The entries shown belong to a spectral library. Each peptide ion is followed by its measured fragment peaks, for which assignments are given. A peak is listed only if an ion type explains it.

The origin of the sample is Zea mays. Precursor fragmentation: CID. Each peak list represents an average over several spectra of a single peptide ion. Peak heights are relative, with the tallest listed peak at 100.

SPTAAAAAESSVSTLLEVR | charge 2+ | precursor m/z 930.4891
(357.169 : 29.4)[b4]  (403.225 : 28.5)[y3]  (410.194 : 26.3)[b5-H2O]  (428.205 : 62.4)[b5]  (481.232 : 23.6)[b6-H2O]  (499.244 : 100.0)[b6]  (516.302 : 31.8)[y4]  (542.285 : 26.9)[a7]
(570.280 : 98.6)[b7]  (629.389 : 22.4)[y5]  (641.314 : 73.3)[b8]  (730.433 : 25.3)[y6]  (770.353 : 62.2)[b9]  (857.380 : 19.9)[b10]  (916.537 : 13.8)[y8]  (921.469 : 26.9)[precursor-H2O 2+]
(921.973 : 39.9)[precursor-NH3 2+]  (1003.564 : 42.3)[y9]  (1025.467 : 14.5)[b12-H2O]  (1090.598 : 69.6)[y10]  (1219.630 : 41.1)[y11]  (1290.682 : 41.7)[y12]  (1361.709 : 26.0)[y13]  (1432.739 : 14.4)[y14]
Confidence: 99%

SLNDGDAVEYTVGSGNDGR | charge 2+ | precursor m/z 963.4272
(402.118 : 5.9)[internal NDGD]  (430.185 : 10.4)[b4]  (518.223 : 19.7)[y5]  (584.223 : 8.6)[b6-H2O]  (602.233 : 20.6)[b6]  (605.255 : 20.9)[y6]  (645.270 : 6.3)[a7]  (655.258 : 13.7)[b7-H2O]
(656.246 : 13.1)[b7-NH3]  (662.275 : 100.0)[y7]  (673.269 : 26.9)[b7]  (744.341 : 8.5)[a8]  (754.326 : 16.3)[b8-H2O]  (755.313 : 21.2)[b8-NH3]  (761.342 : 38.8)[y8]  (772.336 : 41.7)[b8]
(862.389 : 53.0)[y9]  (863.379 : 37.4)[y9 isotope]  (883.367 : 7.4)[b9-H2O]  (884.358 : 8.6)[b9-NH3]  (901.377 : 27.0)[b9]  (954.409 : 19.9)[precursor-H2O 2+]  (954.907 : 29.2)[precursor-NH3 2+]  (1025.451 : 39.2)[y10]
(1046.430 : 6.1)[b10-H2O]  (1047.421 : 6.7)[b10-NH3]  (1064.439 : 17.3)[b10]  (1147.473 : 5.2)[b11-H2O]  (1154.491 : 49.0)[y11]  (1165.485 : 9.9)[b11]  (1246.545 : 10.0)[b12-H2O]  (1253.559 : 14.2)[y12]
(1264.553 : 8.1)[b12]  (1324.598 : 7.7)[y13]
Confidence: 99%

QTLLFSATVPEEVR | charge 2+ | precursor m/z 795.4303
(343.192 : 48.8)[b3]  (439.250 : 28.5)[b4-NH3]  (456.276 : 32.1)[b4]  (532.268 : 32.7)[y4]  (586.313 : 25.5)[b5-NH3]  (603.340 : 22.3)[b5]  (629.317 : 100.0)[y5]  (673.343 : 12.9)[b6-NH3]
(728.382 : 29.4)[y6]  (786.905 : 99.8)[precursor-NH3 2+]  (829.431 : 39.2)[y7]  (900.469 : 48.0)[y8]  (987.499 : 64.1)[y9]  (1134.568 : 62.3)[y10]  (1247.650 : 13.3)[y11]  (1248.668 : 14.7)[y11 isotope]
Confidence: 99%

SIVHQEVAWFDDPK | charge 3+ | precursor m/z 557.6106
(244.161 : 20.4)[y2]  (347.670 : 11.1)[b6 2+]  (359.188 : 4.7)[y3]  (437.242 : 7.2)[b4]  (474.212 : 18.4)[y4]  (565.299 : 25.3)[b5]  (621.277 : 100.0)[y5]  (666.337 : 8.0)[a6]
(694.341 : 86.0)[b6]  (735.844 : 9.6)[y12 2+]  (736.337 : 12.3)[y12 2+ isotope]  (765.409 : 7.7)[a7]  (793.405 : 50.6)[b7]  (807.350 : 54.7)[y6]  (864.445 : 68.6)[b8]  (878.391 : 64.0)[y7]
(1050.518 : 6.2)[b9]
Confidence: 99%